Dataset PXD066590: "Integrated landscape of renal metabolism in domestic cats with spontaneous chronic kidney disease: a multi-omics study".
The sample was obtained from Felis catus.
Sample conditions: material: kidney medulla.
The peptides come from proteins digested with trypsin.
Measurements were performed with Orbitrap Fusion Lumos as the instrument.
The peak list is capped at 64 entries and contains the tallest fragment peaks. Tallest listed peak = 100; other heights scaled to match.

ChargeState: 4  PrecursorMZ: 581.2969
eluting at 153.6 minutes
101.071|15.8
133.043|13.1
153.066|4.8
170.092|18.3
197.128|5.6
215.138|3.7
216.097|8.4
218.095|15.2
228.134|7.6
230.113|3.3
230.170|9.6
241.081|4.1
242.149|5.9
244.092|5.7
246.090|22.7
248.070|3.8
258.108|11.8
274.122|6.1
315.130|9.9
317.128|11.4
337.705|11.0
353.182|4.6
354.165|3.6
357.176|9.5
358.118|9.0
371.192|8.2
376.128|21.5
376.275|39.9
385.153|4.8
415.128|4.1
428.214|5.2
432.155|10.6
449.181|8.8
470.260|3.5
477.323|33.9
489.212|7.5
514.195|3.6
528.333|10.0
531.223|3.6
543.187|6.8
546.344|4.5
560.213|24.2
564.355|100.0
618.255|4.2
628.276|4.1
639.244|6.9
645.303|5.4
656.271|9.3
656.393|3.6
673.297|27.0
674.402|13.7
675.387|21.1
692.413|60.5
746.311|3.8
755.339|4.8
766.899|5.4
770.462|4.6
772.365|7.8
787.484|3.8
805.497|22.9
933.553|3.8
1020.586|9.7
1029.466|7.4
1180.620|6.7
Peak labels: y1 +K[TMT6plex] = 376.28 | y2 +T = 477.32 | y3 +S = 564.36 | y4 +Q = 692.41 | y5 +I = 805.50 | y6 +Q = 933.55 | y7 +S = 1020.59 | y8 +C[Carbamidomethyl] = 1180.62 | b2 +NM = 246.09 | b3 +A = 317.13 | b4 +D = 432.16 | b5 +Q = 560.21 | b6 +I = 673.30 | b7 +V = 772.37 | b9 +QE = 1029.47 | y3-H2O = 546.34 | y4-H2O = 674.40 | y4-NH3 = 675.39 | y4-H2O 2+ = 337.71 | y5-H2O = 787.48 | y11-H2O 2+ = 766.90 | b4-NH3 = 415.13 | b5-NH3 = 543.19 | b6-NH3 = 656.27 | b7-NH3 = 755.34 | a2 = 218.10 | a6 = 645.30 | internal-SQ = 216.10 | internal-VQ = 228.13 | internal-QE-CO = 230.11 | internal-QI = 242.15 | internal-DQ = 244.09 | internal-C[Carbamidomethyl]S = 248.07 | internal-QE = 258.11 | internal-IC[Carbamidomethyl] = 274.12 | internal-ADQ = 315.13 | internal-QEI-H2O = 353.18 | internal-DQI = 357.18 | internal-C[Carbamidomethyl]SQ-H2O = 358.12 | internal-QEI = 371.19 | internal-C[Carbamidomethyl]SQ = 376.13 | internal-ADQI = 428.21 | internal-IVQE = 470.26 | internal-IC[Carbamidomethyl]SQ = 489.21 | internal-QEIC[Carbamidomethyl] = 531.22 | imm(Q) = 101.07 | imm(C(cam)) = 133.04 | whole tag = 230.17
Proposed peptides: {"NMADQIVQEIC[Carbamidomethyl]SQIQSTK[TMT6plex]": "secure, 99%"}
Formula: C93[13C]4H165N26[15N]O34S2; Calculated mass: 2321.1558 Da; Mass error: +1.1 ppm; Intensity explained: 88%; From protein: Transketolase (TKT, A0ABI7YVR3); Position in protein: 328-345; Stretches of unproven order: N1-M2, Q8-E9